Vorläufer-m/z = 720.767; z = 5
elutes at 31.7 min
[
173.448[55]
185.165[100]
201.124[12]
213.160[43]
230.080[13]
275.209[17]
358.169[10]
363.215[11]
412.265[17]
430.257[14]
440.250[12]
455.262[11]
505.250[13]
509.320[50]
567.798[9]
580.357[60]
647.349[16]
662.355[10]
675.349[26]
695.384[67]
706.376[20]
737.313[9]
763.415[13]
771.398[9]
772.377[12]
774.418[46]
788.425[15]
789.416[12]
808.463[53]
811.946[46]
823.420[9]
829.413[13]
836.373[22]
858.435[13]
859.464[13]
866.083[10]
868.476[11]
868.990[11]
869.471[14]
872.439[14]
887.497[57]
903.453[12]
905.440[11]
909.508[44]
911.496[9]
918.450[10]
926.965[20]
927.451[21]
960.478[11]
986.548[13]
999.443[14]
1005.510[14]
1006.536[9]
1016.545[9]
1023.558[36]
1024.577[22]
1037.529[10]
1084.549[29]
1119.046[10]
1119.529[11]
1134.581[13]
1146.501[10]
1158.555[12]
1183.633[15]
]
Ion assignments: 185.165 [a2]; 695.384 [y6]; 580.357 [y5]; 887.497 [b8]; 808.463 [y7]; 509.320 [y4]; 774.418 [b7]; 909.508 [y8]; 213.160 [b2]; 1023.558 [y9]; 1084.549 [y19^2+]; 926.965 [y16^2+]; 275.209 [y2]; 412.265 [y3]; 230.080 [int(ND)]; 858.435 [y15^2+]; 1134.581 [y10-NH3]; 772.377 [y20^3+]; 455.262 [y8^2+]; 363.215 [int(PHK)]; 918.450 [y16-NH3^2+]; 1006.536 [y9-NH3]; 567.798 [y10-NH3^2+]
Sequence: VLNDKFGIVEGLM[Oxidation]TTIHAYTNDQNTLDAPHKK - 99%
Mods: oxidation on M13; Formula: C158H251N43O51S; Calculated mass: 3598.8090 Da; Intensity explained: 55%; Protein match: Glyceraldehyde-3-phosphate dehydrogenase (gap, D5RAR0); Protein's organism: Fusobacterium nucleatum; Residues whose order the peaks leave open: V1-L2, N3-G7, V9-L12, T14-I16, A18-Q23
Probably co-isolated: DSNKYEVYM[Oxidation]LPTLQVSYKPTDFVK (4+), giving 706.376 [y6]; 737.313 [b6]; 999.443 [b8]; 1183.633 [y10]

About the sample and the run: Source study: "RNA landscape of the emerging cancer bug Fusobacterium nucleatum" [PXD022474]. The sample is from Fusobacterium nucleatum subsp. nucleatum ATCC 23726. Conditions of this sample: strain: ATCC 23726. Cleavage enzyme: trypsin. Recorded with HCD fragmentation (instrument: Orbitrap Fusion).